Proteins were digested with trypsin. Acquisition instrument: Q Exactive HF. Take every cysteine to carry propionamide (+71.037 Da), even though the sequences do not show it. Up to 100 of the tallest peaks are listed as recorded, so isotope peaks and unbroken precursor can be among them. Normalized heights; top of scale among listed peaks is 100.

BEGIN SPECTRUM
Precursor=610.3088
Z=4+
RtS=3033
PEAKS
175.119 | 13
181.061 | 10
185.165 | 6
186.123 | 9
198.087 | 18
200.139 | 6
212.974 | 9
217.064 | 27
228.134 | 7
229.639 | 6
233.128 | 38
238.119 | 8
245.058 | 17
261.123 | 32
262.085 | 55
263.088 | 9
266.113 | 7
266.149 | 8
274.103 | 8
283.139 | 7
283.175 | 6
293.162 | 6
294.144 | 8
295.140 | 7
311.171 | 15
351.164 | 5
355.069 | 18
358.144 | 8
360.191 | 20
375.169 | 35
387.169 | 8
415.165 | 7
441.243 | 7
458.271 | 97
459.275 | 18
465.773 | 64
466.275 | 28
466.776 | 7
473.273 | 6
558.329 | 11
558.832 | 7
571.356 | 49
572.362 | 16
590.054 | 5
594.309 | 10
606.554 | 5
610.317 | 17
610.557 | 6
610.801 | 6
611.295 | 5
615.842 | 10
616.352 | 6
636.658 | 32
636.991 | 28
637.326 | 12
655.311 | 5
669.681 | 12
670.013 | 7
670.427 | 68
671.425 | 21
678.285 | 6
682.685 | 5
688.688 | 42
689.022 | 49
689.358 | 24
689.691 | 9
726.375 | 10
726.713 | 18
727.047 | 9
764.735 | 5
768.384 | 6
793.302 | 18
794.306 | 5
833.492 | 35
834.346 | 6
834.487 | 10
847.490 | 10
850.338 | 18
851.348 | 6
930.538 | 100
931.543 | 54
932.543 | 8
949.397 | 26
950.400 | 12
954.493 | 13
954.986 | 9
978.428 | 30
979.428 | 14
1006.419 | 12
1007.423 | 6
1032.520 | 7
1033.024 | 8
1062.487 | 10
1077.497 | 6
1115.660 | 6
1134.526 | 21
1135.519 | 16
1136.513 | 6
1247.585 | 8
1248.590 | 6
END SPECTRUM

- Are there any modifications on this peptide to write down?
  Yes. Mods: oxidation on M1 and deamidation on N12.

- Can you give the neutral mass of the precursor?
  2437.206 Da, found by subtracting 1.00728 from the m/z and multiplying the difference by 4.

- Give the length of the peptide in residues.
  22 residues long.

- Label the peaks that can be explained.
  175.119	y1 +R
458.271	y4 +PSV
229.639	y4++
571.356	y5 +L
670.427	y6 +V
833.492	y7 +Y
930.538	y8 +P
465.773	y8++
1115.660	y10 +GK
558.329	y10++
615.842	y11++ +N(deam)
954.493	y17++
636.658	y17+++
669.681	y18+++ +V
1032.520	y19++ +G
688.688	y19+++
726.375	y20+++ +L
262.085	b2 +M(ox)N
375.169	b3 +L
441.243	y4-NH3
198.087	b2-CH4SO
245.058	b2-NH3
311.171	b3-CH4SO
358.144	b3-NH3
415.165	b4-NH3
594.309	parent-CH4SO++++
186.123	int(GK)
200.139	int(NL-CO)
228.134	int(NL)
233.128	int(PY-CO)
261.123	int(PY)
283.175	int(GKP)
360.191	int(PYV)
473.273	int(PYVL)
263.088	b2 13C
459.275	y4 13C
466.275	y8++ 13C
466.776	y8++ 13C2
558.832	y10++ 13C
572.362	y5 13C
636.991	y17+++ 13C
637.326	y17+++ 13C2
670.013	y18+++ 13C
671.425	y6 13C
689.022	y19+++ 13C
689.358	y19+++ 13C2
689.691	y19+++ 13C3
726.713	y20+++ 13C
727.047	y20+++ 13C2
931.543	y8 13C
932.543	y8 13C2
1033.024	y19++ 13C

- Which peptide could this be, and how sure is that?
  M(ox)NLGVGAYRDDN(deam)GKPYVLPSVR 0.98

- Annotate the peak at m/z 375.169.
  The peak at m/z 375.169 comes from b3, that is, the first 3 residues (MNL), charge 1+.

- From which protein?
  Aspartate aminotransferase, mitochondrial (GOT2, P12344), residues 60 to 81 (shared; other genes: 2).